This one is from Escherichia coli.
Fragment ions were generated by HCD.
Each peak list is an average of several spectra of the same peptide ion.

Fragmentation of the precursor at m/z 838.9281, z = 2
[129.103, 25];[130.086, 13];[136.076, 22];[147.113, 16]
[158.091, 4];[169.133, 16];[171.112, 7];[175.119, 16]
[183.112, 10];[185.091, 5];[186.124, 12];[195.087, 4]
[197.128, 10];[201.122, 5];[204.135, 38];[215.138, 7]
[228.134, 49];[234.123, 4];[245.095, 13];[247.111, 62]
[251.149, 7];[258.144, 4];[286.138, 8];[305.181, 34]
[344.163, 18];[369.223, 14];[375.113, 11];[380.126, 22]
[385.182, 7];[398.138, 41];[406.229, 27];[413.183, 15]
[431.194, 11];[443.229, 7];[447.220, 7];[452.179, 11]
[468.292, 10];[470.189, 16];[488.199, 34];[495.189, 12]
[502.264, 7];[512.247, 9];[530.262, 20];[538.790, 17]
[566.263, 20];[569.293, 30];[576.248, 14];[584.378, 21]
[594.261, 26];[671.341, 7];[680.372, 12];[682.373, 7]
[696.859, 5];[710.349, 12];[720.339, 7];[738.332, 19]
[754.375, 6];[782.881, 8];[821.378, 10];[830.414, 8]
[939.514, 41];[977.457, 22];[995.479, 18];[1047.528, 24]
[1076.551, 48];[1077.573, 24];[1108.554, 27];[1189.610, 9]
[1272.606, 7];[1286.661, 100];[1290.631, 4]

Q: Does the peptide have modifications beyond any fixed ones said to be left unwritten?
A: No, none to report.

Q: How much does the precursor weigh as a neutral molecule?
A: Applying (m/z − 1.00728) × 2 yields 1675.842 Da.

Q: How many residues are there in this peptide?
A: Its length is 16 residues.

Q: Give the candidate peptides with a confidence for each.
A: IGDSDIHGSLIYTTGK
Posterior probability: 99%

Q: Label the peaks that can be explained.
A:
129.103  y1-H2O
130.086  y1-NH3
136.076  immonium Y
147.113  y1
171.112  b2
183.112  int(SL-H2O)
186.124  y2-H2O
195.087  int(HG)
201.122  int(SL)
204.135  y2
251.149  int(IH)
258.144  a3
286.138  b3
305.181  y3
375.113  int(GDSD)
406.229  y4
470.189  b5-H2O
488.199  b5
538.790  y10(2+)
569.293  y5
682.373  y6
710.349  a7
720.339  b7-H2O
738.332  b7
830.414  p-NH3(2+)
939.514  y9
977.457  b10-H2O
995.479  b10
1108.554  b11
1286.661  y12-H2O

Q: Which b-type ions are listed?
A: b2, b3, b5, b7, b10 and b11.

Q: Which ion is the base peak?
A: Peak at m/z 1286.661, assigned y12-H2O: the last 12 residues (DIHGSLIYTTGK), charge 1+ after loss of water.

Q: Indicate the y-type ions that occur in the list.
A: y1, y2, y3, y4, y5, y6, y9 and y10.

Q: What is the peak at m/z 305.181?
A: Assignment for m/z 305.181: y3, i.e. the last 3 residues (TGK), charge 1+.